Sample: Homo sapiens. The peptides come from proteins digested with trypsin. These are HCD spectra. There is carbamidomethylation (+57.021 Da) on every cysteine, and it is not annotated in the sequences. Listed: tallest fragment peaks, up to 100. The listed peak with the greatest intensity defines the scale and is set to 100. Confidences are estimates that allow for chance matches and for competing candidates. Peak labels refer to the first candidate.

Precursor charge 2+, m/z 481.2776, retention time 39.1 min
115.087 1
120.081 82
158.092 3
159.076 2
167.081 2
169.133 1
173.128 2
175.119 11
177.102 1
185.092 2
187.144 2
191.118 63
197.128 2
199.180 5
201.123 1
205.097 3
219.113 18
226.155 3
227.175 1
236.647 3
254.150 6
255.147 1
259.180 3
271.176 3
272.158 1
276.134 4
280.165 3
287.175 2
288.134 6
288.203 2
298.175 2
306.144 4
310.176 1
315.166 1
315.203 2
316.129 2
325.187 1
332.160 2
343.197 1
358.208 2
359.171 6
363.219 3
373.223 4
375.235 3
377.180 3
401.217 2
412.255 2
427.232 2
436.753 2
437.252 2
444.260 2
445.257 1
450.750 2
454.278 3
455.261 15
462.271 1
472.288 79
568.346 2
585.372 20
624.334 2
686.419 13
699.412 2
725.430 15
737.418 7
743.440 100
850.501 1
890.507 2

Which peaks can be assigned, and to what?
y1+ (175.12) | y2+ (288.20) | y3+ (375.24) | y4+ (472.29) | y4++ (236.65) | y5+ (585.37) | y6+ (686.42) | y7+ (743.44) | y8+ (890.51) | b2+ (219.11) | b3+ (276.13) | b4+ (377.18) | y1-NH3+ (158.09) | y2-NH3+ (271.18) | y3-NH3+ (358.21) | y4-H2O+ (454.28) | y4-NH3+ (455.26) | y5-NH3+ (568.35) | y7-H2O+ (725.43) | y7-H2O++ (363.22) | y8-H2O++ (436.75) | b4-H2O+ (359.17) | a2+ (191.12) | int GT (159.08) | int PS-H2O (167.08) | int SL-CO (173.13) | int FG-CO (177.10) | int PS (185.09) | int SL (201.12) | int FG (205.10) | int GTL-H2O (254.15) | int GTL (272.16) | int LPS-H2O (280.17) | int FGT-H2O (288.13) | int LPS (298.18) | int FGT (306.14) | immonium F (120.08)

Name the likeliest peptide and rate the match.
AFGTLPSLR [high]